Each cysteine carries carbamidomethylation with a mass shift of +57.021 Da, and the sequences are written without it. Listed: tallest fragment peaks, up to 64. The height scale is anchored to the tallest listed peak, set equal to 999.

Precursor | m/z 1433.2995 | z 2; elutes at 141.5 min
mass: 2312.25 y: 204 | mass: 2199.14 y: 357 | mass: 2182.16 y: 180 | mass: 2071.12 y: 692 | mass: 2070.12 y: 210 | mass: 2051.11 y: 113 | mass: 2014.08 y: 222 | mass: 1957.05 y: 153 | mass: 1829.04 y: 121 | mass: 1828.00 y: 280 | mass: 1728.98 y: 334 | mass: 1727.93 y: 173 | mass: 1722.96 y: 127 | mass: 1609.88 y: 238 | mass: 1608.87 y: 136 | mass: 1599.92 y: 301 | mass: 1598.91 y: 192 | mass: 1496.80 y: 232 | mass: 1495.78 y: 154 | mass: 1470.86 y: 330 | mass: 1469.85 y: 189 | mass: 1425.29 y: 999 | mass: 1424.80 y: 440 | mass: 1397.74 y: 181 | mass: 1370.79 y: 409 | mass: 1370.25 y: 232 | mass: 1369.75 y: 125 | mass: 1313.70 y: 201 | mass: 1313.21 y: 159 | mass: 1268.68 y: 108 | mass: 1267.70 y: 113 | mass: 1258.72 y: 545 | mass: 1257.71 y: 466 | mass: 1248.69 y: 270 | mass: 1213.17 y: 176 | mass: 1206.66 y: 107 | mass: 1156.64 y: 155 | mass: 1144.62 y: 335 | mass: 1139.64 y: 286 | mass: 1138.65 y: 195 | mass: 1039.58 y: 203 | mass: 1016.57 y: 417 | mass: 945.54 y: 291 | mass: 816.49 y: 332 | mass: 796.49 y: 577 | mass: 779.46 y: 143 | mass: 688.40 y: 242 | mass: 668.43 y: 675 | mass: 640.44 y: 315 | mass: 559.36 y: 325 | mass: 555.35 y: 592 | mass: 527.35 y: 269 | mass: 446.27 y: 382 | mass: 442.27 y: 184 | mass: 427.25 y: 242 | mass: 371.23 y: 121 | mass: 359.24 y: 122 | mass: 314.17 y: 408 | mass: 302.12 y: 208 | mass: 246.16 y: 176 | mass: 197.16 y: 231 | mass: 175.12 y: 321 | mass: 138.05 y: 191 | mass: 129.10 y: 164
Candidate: KLEALLQGGEVEEVILQAEKELSLAR
Estimated probability: 0.99
Runners-up: none
PTMs: none
Calculated monoisotopic mass: 2864.5859 Da
Explained intensity: 66%
Backbone bonds with an ion: 21 of 25
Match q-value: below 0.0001
Source protein: NADH dehydrogenase [ubiquinone] 1 alpha subcomplex subunit 5 (Ndufa5, Q9CPP6)
Position in protein: 67-92
Species: Mus musculus
Observed mass: 2864.584 Da
Peak annotations: 175.12 [y1+], 246.16 [y2+], 359.24 [y3+], 446.27 [y4+], 559.36 [y5+], 688.40 [y6+], 816.49 [y7+], 945.54 [y8+], 1016.57 [y9+], 1144.62 [y10+], 1257.71 [y11+], 1370.79 [y12+], 1469.85 [y13+], 1598.91 [y14+], 1727.93 [y15+], 2070.12 [y19+], 371.23 [b3+], 442.27 [b4+], 555.35 [b5+], 668.43 [b6+], 796.49 [b7+], 1039.58 [b10+], 1138.65 [b11+], 1267.70 [b12+], 1495.78 [b14+], 1608.87 [b15+], 779.46 [b7-NH3+], 527.35 [a5+], 640.44 [a6+], 1424.80 [parent-NH3++], 314.17 [int. LEA], 427.25 [int. LEAL], 1258.72 [y11+ iso1], 1425.29 [parent-NH3++ iso1], 1496.80 [b14+ iso1], 1599.92 [y14+ iso1], 1609.88 [b15+ iso1]

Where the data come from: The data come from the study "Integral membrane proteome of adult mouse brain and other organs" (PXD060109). Biological source: Mus musculus. Cleavage enzyme: trypsin.